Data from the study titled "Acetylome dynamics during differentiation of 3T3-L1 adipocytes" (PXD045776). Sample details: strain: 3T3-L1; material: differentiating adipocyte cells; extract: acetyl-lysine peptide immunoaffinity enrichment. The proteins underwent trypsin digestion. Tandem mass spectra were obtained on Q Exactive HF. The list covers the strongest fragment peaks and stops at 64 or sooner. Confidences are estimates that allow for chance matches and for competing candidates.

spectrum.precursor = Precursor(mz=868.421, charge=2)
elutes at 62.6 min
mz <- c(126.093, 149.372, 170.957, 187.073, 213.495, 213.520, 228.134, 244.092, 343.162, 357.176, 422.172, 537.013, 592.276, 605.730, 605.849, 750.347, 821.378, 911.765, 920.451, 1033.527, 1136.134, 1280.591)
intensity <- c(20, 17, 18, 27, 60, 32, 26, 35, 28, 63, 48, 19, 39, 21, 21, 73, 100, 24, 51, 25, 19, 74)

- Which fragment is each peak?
  422.172  y3 +C[Carbamidomethyl]DK
592.276  y4 +K[Acetyl]
750.347  y6 +GT
821.378  y7 +A
920.451  y8 +V
1033.527  y9 +L
1280.591  y11 +SC[Carbamidomethyl]
228.134  b3 +LGG
357.176  b4 +E
187.073  int. GE
244.092  int. GGE
343.162  int. GGEV
126.093  Imm-K(ac)-NH3

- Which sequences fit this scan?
  1. LGGEVSC[Carbamidomethyl]LVAGTK[Acetyl]C[Carbamidomethyl]DK, probability 0.99